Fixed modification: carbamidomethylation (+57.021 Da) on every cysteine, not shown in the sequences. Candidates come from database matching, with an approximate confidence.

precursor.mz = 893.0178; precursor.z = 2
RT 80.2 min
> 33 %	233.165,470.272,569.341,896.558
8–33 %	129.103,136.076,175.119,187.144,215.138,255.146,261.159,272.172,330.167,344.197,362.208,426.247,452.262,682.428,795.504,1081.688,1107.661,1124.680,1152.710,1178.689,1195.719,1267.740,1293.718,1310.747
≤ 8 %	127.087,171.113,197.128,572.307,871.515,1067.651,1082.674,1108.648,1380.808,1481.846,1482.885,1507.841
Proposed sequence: FLTLDAGK(carb)TLLVPTPR (confidence 90%)
Modifications: carbamylation on K8
Elemental formula: C82H137N21O23
Calculated monoisotopic mass: 1784.0196 Da
Matched intensity: 79%
Backbone bonds with an ion: 13 of 15
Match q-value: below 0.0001
Protein's organism: Dreissena polymorpha
Neutral mass: 1784.021 Da
Order not shown by the fragments: F1-L2, P13-T14
Annotated peaks: 175.119 = y_1 | 187.144 = LT-CO internal | 197.128 = VP internal | 215.138 = LT internal | 233.165 = a_2 | 255.146 = y_2-NH3 | 261.159 = b_2 | 272.172 = y_2 | 330.167 = TLD internal | 344.197 = b_3-H2O | 362.208 = b_3 | 452.262 = y_4-H2O | 470.272 = y_4 | 569.341 = y_5 | 572.307 = b_5-H2O | 682.428 = y_6 | 795.504 = y_7 | 896.558 = y_8 | 1067.651 = y_9 | 1107.661 = y_10-NH3 | 1124.680 = y_10 | 1178.689 = y_11-NH3 | 1195.719 = y_11 | 1293.718 = y_12-NH3 | 1310.747 = y_12 | 1507.841 = y_14-NH3

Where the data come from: The analysed material came from Dreissena polymorpha. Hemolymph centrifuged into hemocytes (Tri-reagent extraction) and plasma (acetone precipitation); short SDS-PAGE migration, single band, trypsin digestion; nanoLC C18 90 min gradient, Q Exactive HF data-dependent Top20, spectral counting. The peptides come from proteins digested with trypsin. These spectra were measured on Q Exactive HF.